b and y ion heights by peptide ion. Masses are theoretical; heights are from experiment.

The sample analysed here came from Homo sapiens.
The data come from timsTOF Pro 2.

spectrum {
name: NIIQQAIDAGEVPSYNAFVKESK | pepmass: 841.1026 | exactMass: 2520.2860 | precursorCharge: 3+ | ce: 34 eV
(341.218 1000) "b3"
(469.277 431) "b4"
(668.373 569) "b6"
(927.468 681) "y17²⁺"
(962.986 306) "y18²⁺"
(1027.016 181) "y19²⁺"
(1091.045 153) "y20²⁺"
(1147.587 333) "y21²⁺"
(1153.585 306) "b11"
(1269.647 361) "y11"
}

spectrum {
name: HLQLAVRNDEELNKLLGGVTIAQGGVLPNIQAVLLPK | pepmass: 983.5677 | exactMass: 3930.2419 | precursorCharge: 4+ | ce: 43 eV
(251.150 216) "b2"
(357.250 595) "y3"
(379.209 288) "b3"
(470.334 99) "y4"
(492.293 99) "b4"
(498.316 514) "y9²⁺"
(524.288 396) "b9²⁺"
(546.842 892) "y10²⁺"
(569.402 99) "y5"
(588.810 198) "b10²⁺"
(603.384 585) "y11²⁺"
(653.331 487) "b11²⁺"
(662.398 180) "b6"
(681.429 135) "y13²⁺"
(768.498 478) "y7"
(773.969 252) "y15²⁺"
(830.942 324) "b14²⁺"
(881.582 351) "y8"
(887.484 198) "b15²⁺"
(944.026 207) "b16²⁺"
(972.537 487) "b17²⁺"
(995.625 234) "y9"
(1023.109 1000) "y21²⁺"
(1047.569 549) "b9"
(1050.582 99) "b19²⁺"
(1092.678 487) "y10"
(1101.105 207) "b20²⁺"
(1157.647 243) "b21²⁺"
(1176.612 180) "b10"
(1193.166 189) "b22²⁺"
(1205.762 261) "y11"
(1257.195 243) "b23²⁺"
(1285.706 243) "b24²⁺"
(1304.830 225) "y12"
(1305.655 99) "b11"
(1314.217 604) "b25²⁺"
(1361.851 189) "y13"
(1363.751 90) "b26²⁺"
(1418.873 252) "y14"
(1420.293 198) "b27²⁺"
(1546.932 378) "y15"
}

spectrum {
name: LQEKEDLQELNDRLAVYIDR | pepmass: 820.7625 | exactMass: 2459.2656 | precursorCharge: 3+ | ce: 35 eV
(242.150 586) "b2"
(290.146 115) "y2"
(371.193 333) "b3"
(499.287 333) "b4"
(503.296 1000) "y8²⁺"
(557.275 126) "b9²⁺"
(566.293 402) "y4"
(617.831 977) "y10²⁺"
(628.330 414) "b5"
(674.373 609) "y11²⁺"
(738.894 471) "y12²⁺"
(743.357 241) "b6"
(849.483 506) "y7"
(856.441 138) "b7"
(859.465 253) "y14²⁺"
(916.979 529) "y15²⁺"
(981.500 782) "y16²⁺"
(1005.584 115) "y8"
(1029.529 276) "b17²⁺"
(1045.547 437) "y17²⁺"
(1086.071 126) "b18²⁺"
(1110.069 540) "y18²⁺"
(1143.584 448) "b19²⁺"
}